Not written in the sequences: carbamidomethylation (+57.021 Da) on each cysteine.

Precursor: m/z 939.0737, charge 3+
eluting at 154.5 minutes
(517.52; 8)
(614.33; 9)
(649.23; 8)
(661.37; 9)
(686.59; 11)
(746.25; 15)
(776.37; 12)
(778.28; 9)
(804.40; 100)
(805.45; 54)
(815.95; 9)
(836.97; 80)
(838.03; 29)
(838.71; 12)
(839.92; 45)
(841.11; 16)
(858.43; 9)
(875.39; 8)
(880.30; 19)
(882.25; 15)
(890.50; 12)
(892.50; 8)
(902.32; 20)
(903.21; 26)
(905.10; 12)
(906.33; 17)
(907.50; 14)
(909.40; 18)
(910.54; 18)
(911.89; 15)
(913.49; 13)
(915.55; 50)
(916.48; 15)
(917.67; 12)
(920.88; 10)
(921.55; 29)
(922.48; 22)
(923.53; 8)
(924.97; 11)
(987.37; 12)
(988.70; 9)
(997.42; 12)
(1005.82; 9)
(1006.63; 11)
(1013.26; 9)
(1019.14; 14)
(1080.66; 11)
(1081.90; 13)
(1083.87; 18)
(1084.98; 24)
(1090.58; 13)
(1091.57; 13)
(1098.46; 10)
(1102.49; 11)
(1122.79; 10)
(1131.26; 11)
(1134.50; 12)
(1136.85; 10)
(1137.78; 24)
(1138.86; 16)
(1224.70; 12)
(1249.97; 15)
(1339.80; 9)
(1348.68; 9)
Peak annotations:
b5	649.23
b6	778.28
y8	804.40
y8 M+1	805.45
b15++ or y16++	839.92
b7	909.40
y9-H2O	915.55
y9-H2O M+1	916.48
b18++	1006.63
y10	1080.66
b20++ or y21++	1083.87
y11	1137.78
y11 M+1	1138.86
y12	1224.70
y13	1339.80
Ranking:
- NM(ox)NCIEMGGNPLEN(deam)SGFEPGAFDGLK: 0.45
- NM(ox)NCIEMGGN(deam)PLENSGFEPGAFDGLK: 0.20
- NM(ox)NCIEMGGNPLENSGFEPGAFDGLK picked at isotope +1: 0.10
- none of these: 0.25

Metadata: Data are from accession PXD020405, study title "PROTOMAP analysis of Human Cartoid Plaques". The sample was sourced from Homo sapiens. Recorded for this sample: material: carotid atherosclerotic plaque tissue; clinical group: carotid atherosclerosis; method: SDS-PAGE in-gel tryptic digest, label-free LC-MS/MS; fraction: gel band 4. The proteins had been digested by trypsin. Fragmentation: CID. Fragment m/z values are accurate only to about 0.5.